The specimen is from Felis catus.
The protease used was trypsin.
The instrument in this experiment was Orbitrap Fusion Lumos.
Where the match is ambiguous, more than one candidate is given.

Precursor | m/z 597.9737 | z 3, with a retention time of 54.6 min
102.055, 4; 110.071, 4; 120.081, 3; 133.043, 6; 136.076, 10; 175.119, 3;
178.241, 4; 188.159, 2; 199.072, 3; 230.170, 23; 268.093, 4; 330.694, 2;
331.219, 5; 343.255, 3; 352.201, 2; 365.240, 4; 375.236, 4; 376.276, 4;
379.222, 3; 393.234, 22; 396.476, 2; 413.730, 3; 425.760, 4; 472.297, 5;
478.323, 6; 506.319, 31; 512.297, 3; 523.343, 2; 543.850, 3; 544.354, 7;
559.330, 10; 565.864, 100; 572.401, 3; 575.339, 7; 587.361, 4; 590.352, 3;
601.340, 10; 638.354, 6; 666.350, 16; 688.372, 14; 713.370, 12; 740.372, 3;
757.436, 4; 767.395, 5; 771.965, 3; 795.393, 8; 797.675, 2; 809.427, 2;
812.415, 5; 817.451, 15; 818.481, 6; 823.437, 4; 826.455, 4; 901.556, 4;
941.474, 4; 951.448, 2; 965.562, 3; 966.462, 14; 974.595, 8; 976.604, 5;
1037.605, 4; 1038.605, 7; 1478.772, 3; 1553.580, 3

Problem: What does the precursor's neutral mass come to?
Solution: Computed: 1790.899 Da. Method: (m/z − 1.00728) × 3.

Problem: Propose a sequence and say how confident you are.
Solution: [TMT6plex]-LEESYDLNSHLSR - 99%

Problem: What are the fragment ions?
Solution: intact tag 230.170 | b6 966.462 | b4 688.372 | y6 713.370 | Y immonium 136.076 | b3 601.340 | b2 472.297 | y7 826.455 | y8 941.474 | E immonium 102.055 | y3 375.236 | H immonium 110.071 | y7^2 413.730 | b1 343.255 | y4 512.297 | y1 175.119 | y7-NH3 809.427

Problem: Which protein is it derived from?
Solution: Serpin domain-containing protein (SERPINB1, A0ABI7ZJH1), residues 354 to 366.

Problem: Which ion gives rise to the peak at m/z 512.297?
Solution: The ion y4 accounts for m/z 512.297: the last 4 residues (HLSR), charge 1+.

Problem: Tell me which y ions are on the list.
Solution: y1, y3, y4, y6, y7 and y8.